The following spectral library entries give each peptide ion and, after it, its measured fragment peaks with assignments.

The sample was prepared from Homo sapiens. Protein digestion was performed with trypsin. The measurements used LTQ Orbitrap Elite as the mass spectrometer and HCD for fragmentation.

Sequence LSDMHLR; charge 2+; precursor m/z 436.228
<peaks>
mass=120.08, height=345
mass=129.10, height=586
mass=130.09, height=131
mass=136.08, height=208
mass=140.14, height=999
mass=147.11, height=170
mass=153.10, height=300
mass=158.09, height=97 y(1)-NH3
mass=167.08, height=298
mass=173.13, height=272 a(2)
mass=175.12, height=593 y(1)
mass=187.15, height=119
mass=195.08, height=203
mass=213.14, height=142
mass=250.16, height=135
mass=251.15, height=153
mass=269.11, height=192
mass=278.15, height=108
mass=278.66, height=145 y(4)++
mass=280.17, height=145
mass=288.20, height=305 y(2)
mass=295.18, height=417
mass=339.24, height=131
mass=363.24, height=308
mass=379.69, height=113 y(6)++
mass=384.13, height=155 int. DMH
mass=391.23, height=259
mass=408.27, height=297
mass=425.26, height=374 y(3)
mass=471.17, height=156 int. SDMH
mass=556.31, height=780 y(4)
mass=618.52, height=101
mass=619.54, height=128
mass=671.33, height=456 y(5)
mass=712.63, height=97
mass=730.64, height=212
mass=731.65, height=214
mass=741.33, height=120 y(6)-NH3
mass=743.45, height=140
mass=758.36, height=858 y(6)
</peaks>
Estimated probability: 99%

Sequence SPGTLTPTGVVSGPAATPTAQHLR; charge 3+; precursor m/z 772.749
<peaks>
mass=141.10, height=86 int. PA-CO
mass=155.08, height=97 int. PG
mass=157.10, height=109 a(2)
mass=169.10, height=168 int. PA
mass=175.12, height=96 y(1)
mass=199.11, height=87 int. TP
mass=209.10, height=104
mass=226.12, height=120 int. GPA
mass=238.12, height=332 int. PGT-H2O
mass=240.13, height=97 int. PAA
mass=242.11, height=120 b(3)
mass=256.13, height=189 int. PGT
mass=325.15, height=121 b(4)-H2O
mass=327.20, height=139
mass=343.16, height=95 b(4)
mass=355.20, height=193 int. PTGV
mass=411.73, height=151 y(7)++
mass=438.24, height=96 b(5)-H2O
mass=452.25, height=102
mass=454.27, height=93 int. PTGVV
mass=456.25, height=135 b(5)
mass=521.27, height=82
mass=539.28, height=124 b(6)-H2O
mass=541.30, height=81 int. PTGVVS
mass=557.29, height=93 b(6)
mass=624.36, height=83 y(5)
mass=725.40, height=116 y(6)
mass=794.41, height=85 b(9)-H2O
mass=812.42, height=128 b(9)
mass=822.46, height=999 y(7)
mass=879.44, height=171
mass=911.49, height=207 b(10)
mass=923.51, height=300 y(8)
mass=994.55, height=225 y(9)
mass=1065.58, height=93 y(10)
mass=1120.58, height=117
mass=1154.61, height=83 b(13)
mass=1162.64, height=200 y(11)
mass=1219.65, height=167 y(12)
mass=1306.69, height=219 y(13)
</peaks>
Estimated probability: 98%

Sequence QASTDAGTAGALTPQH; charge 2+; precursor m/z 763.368
<peaks>
mass=127.09, height=43
mass=143.08, height=42
mass=153.07, height=51
mass=154.10, height=66
mass=155.08, height=188
mass=156.08, height=718 y(1)
mass=159.08, height=42 int. AS
mass=171.08, height=58
mass=172.11, height=183 a(2)
mass=182.09, height=113 b(2)-H2O
mass=183.08, height=111 b(2)-NH3
mass=198.12, height=46 int. PQ-CO
mass=200.10, height=174 b(2)
mass=217.08, height=42 int. TD
mass=226.12, height=265 int. PQ
mass=266.13, height=60 y(2)-H2O
mass=267.11, height=100 y(2)-NH3
mass=269.12, height=53 b(3)-H2O
mass=270.11, height=96 b(3)-NH3
mass=283.14, height=41
mass=284.14, height=48 y(2)
mass=286.10, height=67
mass=287.14, height=54 b(3)
mass=294.12, height=44
mass=335.14, height=122
mass=346.15, height=48
mass=353.15, height=94
mass=363.18, height=49 y(3)-H2O
mass=364.16, height=47 y(3)-NH3
mass=381.19, height=999 y(3)
mass=468.17, height=81
mass=482.24, height=190 y(4)
mass=485.20, height=107 b(5)-H2O
mass=486.18, height=100 b(5)-NH3
mass=723.38, height=110 y(7)
mass=794.41, height=83 y(8)
mass=913.40, height=54 b(11)-H2O
mass=952.49, height=74 y(10)
mass=1023.53, height=45 y(11)
mass=1026.49, height=49 b(12)-H2O
</peaks>
Estimated probability: 99%